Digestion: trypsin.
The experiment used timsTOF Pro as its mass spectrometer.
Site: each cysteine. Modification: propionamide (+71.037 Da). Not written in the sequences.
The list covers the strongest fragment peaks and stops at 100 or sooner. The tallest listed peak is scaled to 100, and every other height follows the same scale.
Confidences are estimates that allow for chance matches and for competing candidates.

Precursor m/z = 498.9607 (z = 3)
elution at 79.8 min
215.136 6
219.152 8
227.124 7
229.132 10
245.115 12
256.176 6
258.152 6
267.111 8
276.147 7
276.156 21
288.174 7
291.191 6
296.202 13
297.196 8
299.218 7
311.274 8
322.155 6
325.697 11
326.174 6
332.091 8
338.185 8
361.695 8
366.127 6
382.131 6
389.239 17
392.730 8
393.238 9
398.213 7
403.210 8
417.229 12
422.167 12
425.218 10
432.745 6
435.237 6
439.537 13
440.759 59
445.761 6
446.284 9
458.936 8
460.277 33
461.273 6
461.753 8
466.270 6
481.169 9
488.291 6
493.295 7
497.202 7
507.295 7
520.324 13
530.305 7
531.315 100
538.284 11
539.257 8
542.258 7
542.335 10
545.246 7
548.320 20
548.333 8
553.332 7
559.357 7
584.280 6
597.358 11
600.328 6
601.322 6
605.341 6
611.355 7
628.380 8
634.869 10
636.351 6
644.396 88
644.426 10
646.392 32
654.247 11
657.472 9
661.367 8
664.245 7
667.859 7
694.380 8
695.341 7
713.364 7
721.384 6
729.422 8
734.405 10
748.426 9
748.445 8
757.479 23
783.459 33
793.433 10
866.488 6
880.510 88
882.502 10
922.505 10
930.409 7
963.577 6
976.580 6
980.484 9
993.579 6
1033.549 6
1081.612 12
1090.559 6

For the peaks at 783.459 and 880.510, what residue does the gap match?
Taking the difference yields 97.051, in agreement with proline (P), residue mass 97.053.

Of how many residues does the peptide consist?
A total of 13 residues.

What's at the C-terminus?
K (lysine).

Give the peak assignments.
[(880.510, "y7"), (440.759, "y7(2+)"), (783.459, "y6"), (646.392, "y5"), (548.320, "internal-PHSLL"), (597.358, "y10(2+)"), (734.405, "internal-PHSLLW"), (542.335, "y4-17"), (446.284, "y3"), (628.380, "y5-18"), (338.185, "internal-HSL"), (493.295, "precursor-17(3+)"), (559.357, "y4"), (322.155, "internal-PHS"), (993.579, "y8"), (488.291, "y8-18(2+)"), (976.580, "y8-17"), (435.237, "internal-SIPH")]

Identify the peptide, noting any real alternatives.
STLISIPHSLLWK
Estimated probability: 99%

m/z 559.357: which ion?
You are looking at y4 at m/z 559.357, which corresponds to the last 4 residues (LLWK), charge 1+.

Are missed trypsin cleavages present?
The peptide contains none.

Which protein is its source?
BTB/POZ domain-containing protein KCTD16 (KCTD16, Q68DU8), residues 41 to 53.